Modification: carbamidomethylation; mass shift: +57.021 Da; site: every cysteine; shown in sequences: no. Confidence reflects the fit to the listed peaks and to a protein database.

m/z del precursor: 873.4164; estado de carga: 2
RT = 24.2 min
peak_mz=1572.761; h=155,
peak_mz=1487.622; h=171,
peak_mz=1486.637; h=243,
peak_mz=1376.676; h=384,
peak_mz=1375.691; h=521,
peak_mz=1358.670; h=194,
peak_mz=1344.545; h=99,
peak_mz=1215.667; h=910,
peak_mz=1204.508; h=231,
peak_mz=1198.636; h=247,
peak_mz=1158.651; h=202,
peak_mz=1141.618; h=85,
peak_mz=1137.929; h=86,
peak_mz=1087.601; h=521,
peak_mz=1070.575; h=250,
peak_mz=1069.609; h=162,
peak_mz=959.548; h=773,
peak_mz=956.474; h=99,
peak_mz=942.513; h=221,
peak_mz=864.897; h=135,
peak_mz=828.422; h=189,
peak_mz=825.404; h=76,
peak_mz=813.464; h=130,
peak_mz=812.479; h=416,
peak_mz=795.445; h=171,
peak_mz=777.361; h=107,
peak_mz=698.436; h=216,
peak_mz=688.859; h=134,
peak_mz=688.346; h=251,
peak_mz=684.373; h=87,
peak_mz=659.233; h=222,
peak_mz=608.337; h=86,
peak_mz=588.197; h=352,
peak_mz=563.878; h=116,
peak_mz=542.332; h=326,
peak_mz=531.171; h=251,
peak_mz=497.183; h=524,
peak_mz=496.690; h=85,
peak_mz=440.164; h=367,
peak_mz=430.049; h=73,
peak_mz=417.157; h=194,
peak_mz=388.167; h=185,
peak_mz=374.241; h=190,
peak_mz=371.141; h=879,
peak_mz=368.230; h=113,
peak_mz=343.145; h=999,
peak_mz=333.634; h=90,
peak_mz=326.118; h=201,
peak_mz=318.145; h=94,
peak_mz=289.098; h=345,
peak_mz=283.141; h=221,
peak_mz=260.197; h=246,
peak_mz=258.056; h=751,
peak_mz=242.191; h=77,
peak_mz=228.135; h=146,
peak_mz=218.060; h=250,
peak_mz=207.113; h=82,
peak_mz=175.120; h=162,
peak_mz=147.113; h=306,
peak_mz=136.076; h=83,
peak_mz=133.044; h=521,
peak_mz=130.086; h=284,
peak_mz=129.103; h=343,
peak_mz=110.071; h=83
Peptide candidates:
1) CN(-nh3)ICGAQFNRPANLK, 75%
2) something unlisted, 25%
Neutral mass: 1744.818 Da
Peak annotations: 129.103 -> y1-18 | 130.086 -> y1-17 | 133.044 -> a1 | 147.113 -> y1 | 218.060 -> int(CG) | 228.135 -> int(NL) | 258.056 -> b2 | 260.197 -> y2 | 283.141 -> int(PAN) | 289.098 -> int(CGA) | 343.145 -> a3 | 371.141 -> b3 | 374.241 -> y3 | 417.157 -> int(CGAQ) | 531.171 -> b4 | 542.332 -> y5 | 588.197 -> b5 | 608.337 -> y11^2 | 659.233 -> b6 | 688.346 -> y12^2 | 698.436 -> y6 | 795.445 -> y7-17 | 812.479 -> y7 | 864.897 -> parent-17^2 | 942.513 -> y8-17 | 959.548 -> y8 | 1070.575 -> y9-17 | 1087.601 -> y9 | 1141.618 -> y10-17 | 1158.651 -> y10 | 1198.636 -> y11-17 | 1204.508 -> b10 | 1215.667 -> y11 | 1358.670 -> y12-17 | 1375.691 -> y12 | 1486.637 -> b13

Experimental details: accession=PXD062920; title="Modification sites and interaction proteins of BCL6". The sample is from Homo sapiens. The study maps post-translational modification sites of the transcriptional repressor BCL6 and identifies its interacting proteins. BCL6 immunocomplexes were separated by gel, and the BCL6 band was excised and analysed by mass spectrometry. Experimental condition: material: BCL6 immunocomplex gel band; extract: BCL6 immunoprecipitation, in-gel trypsin digest; treatment: bait: BCL6. Digest: trypsin. Fragmentation by HCD; spectra measured on Orbitrap Fusion Lumos.